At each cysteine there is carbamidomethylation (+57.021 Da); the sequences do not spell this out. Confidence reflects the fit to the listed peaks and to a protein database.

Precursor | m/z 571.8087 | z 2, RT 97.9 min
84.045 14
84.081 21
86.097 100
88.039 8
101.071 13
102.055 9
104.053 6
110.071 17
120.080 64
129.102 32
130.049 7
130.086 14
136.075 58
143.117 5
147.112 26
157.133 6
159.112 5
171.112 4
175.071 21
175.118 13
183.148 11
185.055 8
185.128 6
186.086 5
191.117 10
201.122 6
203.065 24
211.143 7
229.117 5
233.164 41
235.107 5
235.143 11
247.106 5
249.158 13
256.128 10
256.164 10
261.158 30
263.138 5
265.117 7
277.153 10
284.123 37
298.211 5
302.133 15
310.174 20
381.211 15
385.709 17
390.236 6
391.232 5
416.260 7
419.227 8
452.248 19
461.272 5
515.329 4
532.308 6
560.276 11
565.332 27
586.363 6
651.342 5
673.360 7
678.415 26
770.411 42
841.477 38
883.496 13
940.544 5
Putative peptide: DSVYILAAYK (confident, 99%)
Modified residues: none; Monoisotopic mass: 1141.6019 Da; Intensity explained: 59%; Bonds covered: 8 of 9; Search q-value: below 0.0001; Observed mass: 1141.603 Da; Stretches of unproven order: D1-S2
Fragment assignments: 86.097 immonium L/I, 136.075 immonium Y, 841.477 y7, 284.123 b3-H2O, 129.102 y1-H2O, 565.332 y5, 147.112 y1, 678.415 y6, 203.065 b2, 175.071 a2, 84.081 immonium K-NH3, 310.174 y2, 452.248 y4, 381.211 y3, 302.133 b3, 130.086 y1-NH3, 249.158 internal YI-CO, 235.143 internal VY-CO, 277.153 internal YI, 256.164 internal LAA, 419.227 internal LAAY, 88.039 a1, 185.055 b2-H2O, 185.128 internal LA, 157.133 internal LA-CO, 390.236 internal YIL, 461.272 internal YILA, 298.211 internal ILA, 263.138 internal VY, 235.107 internal AY, 940.544 y8
Likely interfering peptide: FILPLSNSPR, charge 2, m/z 572.33; its peaks: 175.118 y1, 261.158 b2, 560.276 y5, 673.360 y6, 770.411 y7, 883.496 y8

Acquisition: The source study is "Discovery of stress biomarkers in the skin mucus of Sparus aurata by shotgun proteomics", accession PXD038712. The sample was prepared from Sparus aurata. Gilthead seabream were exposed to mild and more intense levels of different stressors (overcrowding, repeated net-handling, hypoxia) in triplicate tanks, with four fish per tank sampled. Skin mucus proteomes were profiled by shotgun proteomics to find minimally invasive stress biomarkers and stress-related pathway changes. Conditions of this sample: material: skin mucus; treatment: repeated net-handling. Digestion: trypsin. MS used: Q Exactive.